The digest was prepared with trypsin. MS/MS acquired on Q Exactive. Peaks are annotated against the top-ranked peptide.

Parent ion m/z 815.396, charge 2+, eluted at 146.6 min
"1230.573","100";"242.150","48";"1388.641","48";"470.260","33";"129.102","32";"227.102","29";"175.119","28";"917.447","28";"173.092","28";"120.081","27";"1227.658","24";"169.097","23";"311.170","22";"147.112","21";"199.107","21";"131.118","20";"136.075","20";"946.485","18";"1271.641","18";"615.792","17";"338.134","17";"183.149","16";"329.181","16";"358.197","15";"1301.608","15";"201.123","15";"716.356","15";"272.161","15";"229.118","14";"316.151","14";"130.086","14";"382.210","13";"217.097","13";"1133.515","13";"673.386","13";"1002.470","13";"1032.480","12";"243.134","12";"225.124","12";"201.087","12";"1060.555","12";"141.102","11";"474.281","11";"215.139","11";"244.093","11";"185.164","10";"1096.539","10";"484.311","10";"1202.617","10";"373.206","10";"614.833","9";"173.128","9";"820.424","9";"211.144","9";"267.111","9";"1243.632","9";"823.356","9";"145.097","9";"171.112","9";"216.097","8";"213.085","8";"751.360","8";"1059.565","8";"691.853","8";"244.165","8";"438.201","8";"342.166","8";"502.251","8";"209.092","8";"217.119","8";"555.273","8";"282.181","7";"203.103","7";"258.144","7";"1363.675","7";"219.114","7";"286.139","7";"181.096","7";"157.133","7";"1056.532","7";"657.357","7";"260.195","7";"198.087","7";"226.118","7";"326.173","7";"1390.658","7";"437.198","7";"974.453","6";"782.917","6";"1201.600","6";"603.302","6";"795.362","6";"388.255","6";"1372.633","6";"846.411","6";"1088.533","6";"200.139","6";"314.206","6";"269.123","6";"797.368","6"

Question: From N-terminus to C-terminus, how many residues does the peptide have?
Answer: 14 amino acid residues.

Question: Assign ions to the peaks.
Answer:
175.119 y1+
474.281 y3+
846.411 y6+
917.447 y7+
1032.480 y8+
1133.515 y9+
1230.573 y10+
615.792 y10++
1301.608 y11+
1388.641 y12+
242.150 b2+
329.181 b3+
225.124 b2-NH3+
311.170 b3-H2O+
382.210 b4-H2O+

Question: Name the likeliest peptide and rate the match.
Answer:
1. IQSAPTDAEQDIWR [0.99]

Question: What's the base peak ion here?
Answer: mz=1230.573; ion=y10+; description=the last 10 residues (PTDAEQDIWR), charge 1+

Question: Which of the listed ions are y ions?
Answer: y1, y3, y6, y7, y8, y9, y10, y11 and y12.